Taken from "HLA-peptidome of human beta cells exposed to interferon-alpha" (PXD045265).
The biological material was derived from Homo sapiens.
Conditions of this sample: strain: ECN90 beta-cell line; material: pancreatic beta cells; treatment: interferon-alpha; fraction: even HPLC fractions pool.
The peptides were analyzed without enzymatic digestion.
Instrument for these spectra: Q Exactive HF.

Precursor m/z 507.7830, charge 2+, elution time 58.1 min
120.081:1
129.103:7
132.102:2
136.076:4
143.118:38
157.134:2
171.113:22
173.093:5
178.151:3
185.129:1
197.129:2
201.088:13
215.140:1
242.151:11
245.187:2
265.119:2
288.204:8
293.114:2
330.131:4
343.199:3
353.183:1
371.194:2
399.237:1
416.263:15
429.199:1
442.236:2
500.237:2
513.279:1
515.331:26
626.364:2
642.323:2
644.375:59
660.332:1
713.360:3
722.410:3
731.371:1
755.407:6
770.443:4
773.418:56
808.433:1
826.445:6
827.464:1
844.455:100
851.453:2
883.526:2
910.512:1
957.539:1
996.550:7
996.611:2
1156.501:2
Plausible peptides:
  GLAEEVQRL, high, 99%
Molecular formula: C43H75N13O15 | Share of listed intensity explained: 87% | Backbone bonds with an ion: 8 of 8 | Protein match: Alpha-internexin (INA, Q16352) | Position in protein: 170-178 | Taxon: Homo sapiens | Residues the ladder does not order: none
Fragment assignments:
y1 132.102
a2 143.118
int LA-CO 157.134
b2 171.113
int AE-CO 173.093
int LA 185.129
int AE 201.088
b3 242.151
y2 288.204
int AEE 330.131
a4 343.199
b4-H2O 353.183
b4 371.194
y3-NH3 399.237
y3 416.263
int AEEV 429.199
b8 2+ 442.236
b5 500.237
int EVQR 513.279
y4 515.331
y5-H2O 626.364
y5 644.375
y6-H2O 755.407
y6 773.418
y7-H2O 826.445
y7 844.455
y8 957.539